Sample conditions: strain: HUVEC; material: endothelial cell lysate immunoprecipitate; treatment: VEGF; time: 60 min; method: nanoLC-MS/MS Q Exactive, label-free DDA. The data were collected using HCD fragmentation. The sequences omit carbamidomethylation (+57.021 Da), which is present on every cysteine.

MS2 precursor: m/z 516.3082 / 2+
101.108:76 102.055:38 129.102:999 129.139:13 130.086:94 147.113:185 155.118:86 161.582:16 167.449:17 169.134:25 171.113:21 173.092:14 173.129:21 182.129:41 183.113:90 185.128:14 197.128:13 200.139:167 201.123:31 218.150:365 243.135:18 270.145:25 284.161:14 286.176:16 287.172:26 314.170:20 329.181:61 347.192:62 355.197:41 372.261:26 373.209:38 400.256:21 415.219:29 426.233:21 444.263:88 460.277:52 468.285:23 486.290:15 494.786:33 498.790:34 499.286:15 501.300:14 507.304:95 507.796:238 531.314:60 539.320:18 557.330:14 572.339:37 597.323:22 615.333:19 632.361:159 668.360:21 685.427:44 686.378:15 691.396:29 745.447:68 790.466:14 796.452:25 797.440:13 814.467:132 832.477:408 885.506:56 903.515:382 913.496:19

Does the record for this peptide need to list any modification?
No reportable modification.

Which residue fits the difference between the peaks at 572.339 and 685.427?
The interval measures 113.088 and matches leucine or isoleucine (L/I), residue mass 113.084.

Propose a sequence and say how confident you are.
KASITALEAK [high, 99%]

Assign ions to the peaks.
y1 = 147.113, y2 = 218.150, y3 = 347.192, y4 = 460.277, y5 = 531.314, y6 = 632.361, y7 = 745.447, y8 = 832.477, y9 = 903.515, b2 = 200.139, b3 = 287.172, b4 = 400.256, b5 = 501.300, b6 = 572.339, b7 = 685.427, b8 = 814.467, b9 = 885.506, y1-H2O = 129.102, y1-NH3 = 130.086, y2-NH3 = 201.123, y3-H2O = 329.181, y6-NH3 = 615.333, b2-H2O = 182.129, b2-NH3 = 183.113, b3-NH3 = 270.145, b8-H2O = 796.452, b8-NH3 = 797.440, a1 = 101.108, a4 = 372.261, parent-H2O^2 = 507.304, parent-NH3^2 = 507.796, int TA = 173.092, int AL = 185.128, int LE = 243.135, int ITA = 286.176, int ALE = 314.170, int ASIT = 373.209, int TALE = 415.219, immonium E = 102.055

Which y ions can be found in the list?
y1, y2, y3, y4, y5, y6, y7, y8 and y9.

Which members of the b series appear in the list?
b2, b3, b4, b5, b6, b7, b8 and b9.